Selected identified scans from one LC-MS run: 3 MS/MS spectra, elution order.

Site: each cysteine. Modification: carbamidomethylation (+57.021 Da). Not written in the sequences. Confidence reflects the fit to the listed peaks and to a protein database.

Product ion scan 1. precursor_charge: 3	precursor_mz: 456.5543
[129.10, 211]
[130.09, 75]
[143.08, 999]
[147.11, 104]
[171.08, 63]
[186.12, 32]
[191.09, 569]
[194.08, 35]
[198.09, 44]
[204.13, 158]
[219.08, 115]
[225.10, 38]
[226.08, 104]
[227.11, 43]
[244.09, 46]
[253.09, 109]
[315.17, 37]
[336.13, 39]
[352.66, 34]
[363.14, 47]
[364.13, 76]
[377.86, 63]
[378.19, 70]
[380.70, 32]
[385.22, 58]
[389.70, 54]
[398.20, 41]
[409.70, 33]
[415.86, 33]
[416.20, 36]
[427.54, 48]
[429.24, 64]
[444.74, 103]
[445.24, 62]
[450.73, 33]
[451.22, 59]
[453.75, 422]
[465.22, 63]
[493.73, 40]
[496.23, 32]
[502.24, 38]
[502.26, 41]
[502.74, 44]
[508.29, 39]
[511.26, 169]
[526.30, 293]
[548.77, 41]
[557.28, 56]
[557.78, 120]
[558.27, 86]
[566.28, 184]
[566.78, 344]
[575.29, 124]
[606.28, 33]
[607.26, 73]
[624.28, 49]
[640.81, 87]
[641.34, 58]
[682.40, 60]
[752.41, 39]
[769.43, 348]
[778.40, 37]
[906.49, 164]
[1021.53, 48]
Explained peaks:
147.11  y1+
204.13  y2+
429.24  y4+
526.30  y5+
682.40  y6+
769.43  y7+
385.22  y7++
906.49  y8+
453.75  y8++
1021.53  y9+
511.26  y9++
575.29  y10++
640.81  y11++
427.54  y11+++
219.08  b2+
129.10  y1-H2O+
130.09  y1-NH3+
186.12  y2-H2O+
315.17  y3-NH3+
444.74  y8-H2O++
445.24  y8-NH3++
502.26  y9-H2O++
566.28  y10-H2O++
566.78  y10-NH3++
191.09  a2+
225.10  int HS
244.09  int QD
253.09  int DH
496.23  int DHSR
Possible identities:
1. SMQDHSRPPQGK - 0.99
Theoretical neutral mass: 1366.6412 Da
Precursor mass error: -0.1 ppm
Organism: Homo sapiens
Precursor neutral mass: 1366.641 Da

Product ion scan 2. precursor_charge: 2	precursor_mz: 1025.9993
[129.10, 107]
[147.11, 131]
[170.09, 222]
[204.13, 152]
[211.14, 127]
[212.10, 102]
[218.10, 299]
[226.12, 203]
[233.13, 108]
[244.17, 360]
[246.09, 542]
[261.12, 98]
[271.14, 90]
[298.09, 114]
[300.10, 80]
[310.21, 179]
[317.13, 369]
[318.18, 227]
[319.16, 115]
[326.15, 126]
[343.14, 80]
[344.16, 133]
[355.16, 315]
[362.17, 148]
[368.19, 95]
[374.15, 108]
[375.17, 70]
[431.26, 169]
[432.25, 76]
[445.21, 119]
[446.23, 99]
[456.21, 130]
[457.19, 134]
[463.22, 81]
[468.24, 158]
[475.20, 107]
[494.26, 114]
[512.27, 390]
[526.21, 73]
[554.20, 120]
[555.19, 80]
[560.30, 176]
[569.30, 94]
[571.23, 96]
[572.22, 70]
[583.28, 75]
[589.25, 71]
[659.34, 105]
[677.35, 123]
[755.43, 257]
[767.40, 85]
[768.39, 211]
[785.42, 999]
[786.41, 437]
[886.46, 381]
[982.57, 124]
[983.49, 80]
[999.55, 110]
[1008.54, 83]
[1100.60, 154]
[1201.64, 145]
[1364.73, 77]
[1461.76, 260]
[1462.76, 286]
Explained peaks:
147.11  y1+
204.13  y2+
318.18  y3+
431.26  y4+
560.30  y5+
785.42  y7+
886.46  y8+
999.55  y9+
1100.60  y10+
1201.64  y11+
1461.76  y13+
246.09  b2+
317.13  b3+
374.15  b4+
475.20  b5+
589.25  b6+
129.10  y1-H2O+
767.40  y7-H2O+
768.39  y7-NH3+
300.10  b3-NH3+
457.19  b5-H2O+
571.23  b6-H2O+
572.22  b6-NH3+
218.10  a2+
212.10  int NP
226.12  int PQ
233.13  int PY-CO
261.12  int PY
344.16  int AGTN
355.16  int PQE
362.17  int PYT
375.17  int NPY
456.21  int TPQE
463.22  int PYTT
468.24  int PQEI
677.35  int PYTTIT
1462.76  y13+ isotope
Possible identities:
1. NMAGTNPYTTITPQEINGK isolated at M+1 - 0.90
Theoretical neutral mass: 2048.9837 Da
Organism: Homo sapiens
Precursor neutral mass: 2049.984 Da (M+1 peak)

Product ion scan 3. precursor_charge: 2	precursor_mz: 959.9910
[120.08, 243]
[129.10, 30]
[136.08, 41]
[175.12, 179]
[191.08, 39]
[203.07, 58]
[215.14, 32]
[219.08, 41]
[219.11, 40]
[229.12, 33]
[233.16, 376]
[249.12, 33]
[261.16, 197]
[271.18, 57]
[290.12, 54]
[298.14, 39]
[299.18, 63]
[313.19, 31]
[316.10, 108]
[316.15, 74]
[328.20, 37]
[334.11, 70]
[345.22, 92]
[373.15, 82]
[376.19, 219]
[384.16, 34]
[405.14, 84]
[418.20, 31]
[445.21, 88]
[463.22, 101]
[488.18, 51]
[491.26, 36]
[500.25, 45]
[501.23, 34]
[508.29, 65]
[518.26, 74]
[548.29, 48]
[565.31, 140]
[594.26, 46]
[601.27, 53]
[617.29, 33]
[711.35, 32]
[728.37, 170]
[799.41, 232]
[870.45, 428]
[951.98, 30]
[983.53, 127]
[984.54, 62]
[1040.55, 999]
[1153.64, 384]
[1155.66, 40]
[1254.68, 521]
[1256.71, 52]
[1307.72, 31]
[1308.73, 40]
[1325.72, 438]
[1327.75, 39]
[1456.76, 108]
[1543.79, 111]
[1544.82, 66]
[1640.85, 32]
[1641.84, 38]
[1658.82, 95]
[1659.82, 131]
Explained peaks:
175.12  y1+
345.22  y3+
508.29  y4+
565.31  y5+
728.37  y6+
799.41  y7+
870.45  y8+
983.53  y9+
1040.55  y10+
1153.64  y11+
1254.68  y12+
1325.72  y13+
1456.76  y14+
1543.79  y15+
1658.82  y16+
261.16  b2+
376.19  b3+
463.22  b4+
594.26  b5+
271.18  y2-NH3+
328.20  y3-NH3+
491.26  y4-NH3+
548.29  y5-NH3+
711.35  y6-NH3+
1307.72  y13-H2O+
445.21  b4-H2O+
233.16  a2+
191.08  int SM-CO
203.07  int DS
215.14  int TL
219.08  int SM
229.12  int LD
290.12  int SMA
298.14  int LDS-H2O
313.19  int GLAA
316.10  int DSM-H2O
316.15  int LDS
334.11  int DSM
384.16  int YGY
405.14  int DSMA
120.08  F immonium
136.08  Y immonium
1308.73  y13-H2O+ isotope
1659.82  y16+ isotope
Possible identities:
1. FLDSMATLGLAAYGYGIR - 0.99
Theoretical neutral mass: 1917.9659 Da
Precursor mass error: +0.8 ppm
Precursor neutral mass: 1917.967 Da

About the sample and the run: organism=Homo sapiens. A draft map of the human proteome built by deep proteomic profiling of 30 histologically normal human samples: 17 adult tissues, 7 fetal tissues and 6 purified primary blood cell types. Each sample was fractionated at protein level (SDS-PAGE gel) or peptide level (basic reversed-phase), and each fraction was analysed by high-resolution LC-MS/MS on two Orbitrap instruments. Experimental condition: clinical group: histologically normal; time: adult; material: monocytes; extract: basic reversed-phase peptide fractionation; method: basic reversed-phase fractionation, LTQ Orbitrap Elite; fraction: 07. Fragmented by HCD.